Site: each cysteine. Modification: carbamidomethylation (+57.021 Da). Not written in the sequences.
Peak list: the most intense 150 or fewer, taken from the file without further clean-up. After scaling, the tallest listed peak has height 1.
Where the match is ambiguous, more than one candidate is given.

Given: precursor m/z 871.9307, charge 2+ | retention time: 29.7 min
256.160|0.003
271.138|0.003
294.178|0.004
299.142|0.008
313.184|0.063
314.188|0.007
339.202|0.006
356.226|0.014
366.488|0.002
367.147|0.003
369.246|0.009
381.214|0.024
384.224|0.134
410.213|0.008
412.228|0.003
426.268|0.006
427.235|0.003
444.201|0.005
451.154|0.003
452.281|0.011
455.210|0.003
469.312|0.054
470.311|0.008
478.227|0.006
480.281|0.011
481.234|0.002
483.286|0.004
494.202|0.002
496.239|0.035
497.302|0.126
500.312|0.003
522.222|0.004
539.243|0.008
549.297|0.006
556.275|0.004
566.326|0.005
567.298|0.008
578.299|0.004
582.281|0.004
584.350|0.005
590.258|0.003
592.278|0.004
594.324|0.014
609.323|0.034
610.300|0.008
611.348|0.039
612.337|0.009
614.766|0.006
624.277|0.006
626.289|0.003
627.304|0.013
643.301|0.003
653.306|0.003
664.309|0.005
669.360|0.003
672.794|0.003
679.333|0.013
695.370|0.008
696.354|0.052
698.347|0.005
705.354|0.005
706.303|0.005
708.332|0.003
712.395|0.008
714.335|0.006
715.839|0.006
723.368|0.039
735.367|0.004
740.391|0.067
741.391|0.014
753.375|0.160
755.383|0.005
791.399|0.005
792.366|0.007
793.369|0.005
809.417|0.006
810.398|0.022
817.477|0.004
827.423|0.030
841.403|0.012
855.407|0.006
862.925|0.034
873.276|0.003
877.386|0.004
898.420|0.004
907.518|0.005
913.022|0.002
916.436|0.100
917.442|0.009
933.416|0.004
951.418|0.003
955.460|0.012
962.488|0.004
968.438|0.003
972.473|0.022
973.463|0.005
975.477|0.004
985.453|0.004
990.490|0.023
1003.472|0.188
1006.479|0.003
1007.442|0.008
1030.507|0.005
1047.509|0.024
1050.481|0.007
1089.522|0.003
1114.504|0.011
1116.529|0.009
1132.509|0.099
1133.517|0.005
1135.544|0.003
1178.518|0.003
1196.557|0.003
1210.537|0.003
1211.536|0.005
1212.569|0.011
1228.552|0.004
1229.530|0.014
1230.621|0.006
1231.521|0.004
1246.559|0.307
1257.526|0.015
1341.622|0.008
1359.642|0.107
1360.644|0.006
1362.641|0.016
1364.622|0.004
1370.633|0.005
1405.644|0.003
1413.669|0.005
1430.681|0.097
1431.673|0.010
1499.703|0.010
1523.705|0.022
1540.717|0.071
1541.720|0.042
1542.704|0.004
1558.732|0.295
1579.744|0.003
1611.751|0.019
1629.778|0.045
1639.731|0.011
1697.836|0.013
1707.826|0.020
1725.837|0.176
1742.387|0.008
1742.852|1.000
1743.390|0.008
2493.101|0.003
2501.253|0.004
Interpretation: LAQAINESYGSLDSFK
Estimated confidence: firm
Not ruled out: none close
Elemental formula: C77H119N19O27
Protein: Superoxide dismutase (PDIGIT_LOCUS3559, A0A9W4XRW7)
Explained peaks:
271.138: int(AQA)
294.178: y(2)
313.184: b(3)
314.188: b(3) 13C
356.226: a(4)
381.214: y(3)
384.224: b(4)
469.312: a(5)
470.311: a(5) 13C
478.227: y(4)-18
480.281: b(5)-17
496.239: y(4)
497.302: b(5)
594.324: b(6)-17
609.323: y(5)
611.348: b(6)
614.766: y(11)-18^2+
679.333: y(6)-17
696.354: y(6)
712.395: a(7)
715.839: y(13)^2+
723.368: b(7)-17
735.367: y(7)-18
740.391: b(7)
741.391: b(7) 13C
753.375: y(7)
809.417: b(8)-18
810.398: b(8)-17
827.423: b(8)
862.925: parent-18^2+
898.420: y(8)-18
916.436: y(8)
917.442: y(8) 13C
962.488: a(9)
972.473: b(9)-18
973.463: b(9)-17
985.453: y(9)-18
990.490: b(9)
1003.472: y(9)
1047.509: b(10)
1114.504: y(10)-18
1116.529: b(11)-18
1132.509: y(10)
1133.517: y(10) 13C
1228.552: y(11)-18
1229.530: y(11)-17
1246.559: y(11)
1341.622: y(12)-18
1359.642: y(12)
1360.644: y(12) 13C
1362.641: b(13)
1413.669: y(13)-17
1430.681: y(13)
1431.673: y(13) 13C
1540.717: y(14)-18
1541.720: y(14)-18 13C
1558.732: y(14)
1579.744: b(15)-17
1611.751: y(15)-18
1629.778: y(15)
1742.852: parent

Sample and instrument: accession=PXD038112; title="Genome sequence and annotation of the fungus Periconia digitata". Species of origin: Periconia digitata. Proteomic data were generated to support genome annotation of the fungus Periconia digitata, grown in several liquid media. Mycelium proteins were extracted sequentially with different buffers and analysed by LC-MS/MS. The sample: strain: Y3 (CNCM I-4278); material: mycelium. The digest was prepared with trypsin. Recorded on timsTOF Pro.